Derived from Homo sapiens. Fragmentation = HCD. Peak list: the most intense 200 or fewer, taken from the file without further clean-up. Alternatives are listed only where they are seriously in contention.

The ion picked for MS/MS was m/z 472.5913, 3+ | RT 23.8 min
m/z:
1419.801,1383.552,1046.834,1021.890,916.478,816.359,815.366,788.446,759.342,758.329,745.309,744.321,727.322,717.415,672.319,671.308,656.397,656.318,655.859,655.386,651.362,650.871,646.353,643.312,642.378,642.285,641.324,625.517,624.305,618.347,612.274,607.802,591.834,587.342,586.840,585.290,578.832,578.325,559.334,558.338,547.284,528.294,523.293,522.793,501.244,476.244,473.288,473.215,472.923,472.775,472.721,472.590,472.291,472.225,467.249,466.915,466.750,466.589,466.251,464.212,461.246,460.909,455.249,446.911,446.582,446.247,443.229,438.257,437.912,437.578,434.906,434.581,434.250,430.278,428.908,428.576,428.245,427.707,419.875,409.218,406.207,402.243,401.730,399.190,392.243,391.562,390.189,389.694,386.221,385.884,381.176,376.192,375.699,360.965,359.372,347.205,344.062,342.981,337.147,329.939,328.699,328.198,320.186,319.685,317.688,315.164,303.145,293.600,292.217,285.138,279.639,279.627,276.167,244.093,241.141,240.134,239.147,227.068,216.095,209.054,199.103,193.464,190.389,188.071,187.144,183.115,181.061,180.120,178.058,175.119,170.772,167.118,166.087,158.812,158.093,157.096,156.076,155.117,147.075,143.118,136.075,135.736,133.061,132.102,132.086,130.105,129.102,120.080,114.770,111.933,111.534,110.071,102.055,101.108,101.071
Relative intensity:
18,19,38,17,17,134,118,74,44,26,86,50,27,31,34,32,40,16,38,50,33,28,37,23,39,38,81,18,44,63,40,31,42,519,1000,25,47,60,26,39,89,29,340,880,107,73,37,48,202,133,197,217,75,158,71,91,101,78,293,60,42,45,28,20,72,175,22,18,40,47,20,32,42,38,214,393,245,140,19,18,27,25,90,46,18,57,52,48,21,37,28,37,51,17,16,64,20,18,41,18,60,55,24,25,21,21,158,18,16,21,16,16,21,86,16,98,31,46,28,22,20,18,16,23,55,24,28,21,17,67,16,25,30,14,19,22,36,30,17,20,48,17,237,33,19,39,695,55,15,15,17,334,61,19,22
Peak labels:
y(1) 175.119
y(2) 276.167
y(3) 347.205
y(4) 476.244
y(5) 547.284
y(6) 646.353
y(7)^2 401.730
y(8)^2 466.251
y(9)^2 522.793
y(10)^2 586.840
y(10)^3 391.562
y(11)^2 650.871
y(11)^3 434.250
b(2) 244.093
y(1)-NH3 158.093
y(6)-NH3^2 315.164
y(10)-NH3^2 578.325
b(2)-NH3 227.068
a(2) 216.095
parent-NH3^3 466.915
parent^3 472.590
imm Q 101.071
imm K 101.108
imm E 102.055
y(11)^3 iso1 434.581
y(8)^2 iso1 466.750
parent-NH3^3 iso1 467.249
parent^3 iso1 472.923
y(9)^2 iso1 523.293
y(10)-NH3^2 iso1 578.832
y(10)^2 iso1 587.342
First choice: DQKIERVAEATR
How sure: almost certain, 99%
Modifications: none | Elemental formula: C58H102N20O21 | Theoretical neutral mass: 1414.7528 Da | Mass error: -0.5 ppm | Protein match: EMILIN-2 (EMILIN2, Q9BXX0) | Location: 413-424 | Species: Homo sapiens | Precursor neutral mass: 1414.752 Da